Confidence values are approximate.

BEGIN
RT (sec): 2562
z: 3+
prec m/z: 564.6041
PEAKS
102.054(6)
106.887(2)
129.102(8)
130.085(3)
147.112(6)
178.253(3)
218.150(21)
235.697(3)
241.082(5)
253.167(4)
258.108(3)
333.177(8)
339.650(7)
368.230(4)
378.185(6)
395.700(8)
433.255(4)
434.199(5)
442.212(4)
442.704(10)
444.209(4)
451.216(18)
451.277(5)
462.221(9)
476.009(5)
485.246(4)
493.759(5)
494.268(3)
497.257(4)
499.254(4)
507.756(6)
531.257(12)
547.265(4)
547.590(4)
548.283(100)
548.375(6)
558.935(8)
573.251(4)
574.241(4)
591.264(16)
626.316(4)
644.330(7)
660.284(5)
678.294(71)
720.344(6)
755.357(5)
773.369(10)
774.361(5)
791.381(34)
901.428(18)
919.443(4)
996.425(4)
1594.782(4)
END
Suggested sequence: KKEEEEQLSEEDAK (99%)
Bonds covered: 10 of 13
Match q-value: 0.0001
Fragment matches:
y1+ +K	147.112
y2+ +A	218.150
y3+ +D	333.177
y4+ +E	462.221
y5+ +E	591.264
y6+ +S	678.294
y6++	339.650
y7+ +L	791.381
y8+ +Q	919.443
b2++ +KK	129.102
b5+ +EEE	644.330
b6+ +E	773.369
b7+ +Q	901.428
b7++	451.216
b8++ +L	507.756
y1-NH3+	130.085
y4-H2O+	444.209
y5-H2O+	573.251
y5-NH3+	574.241
y6-H2O+	660.284
y7-NH3+	774.361
b3-H2O+	368.230
b5-H2O+	626.316
b6-H2O+	755.357
b6-H2O++	378.185
b7-H2O++	442.212
b7-NH3++	442.704
b8-NH3++	499.254
precursor-NH3+++	558.935
int. EQ	258.108
E immonium	102.054

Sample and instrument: The sample: organism: Saccharomyces cerevisiae. Digestion enzyme: trypsin. Fragmented using HCD.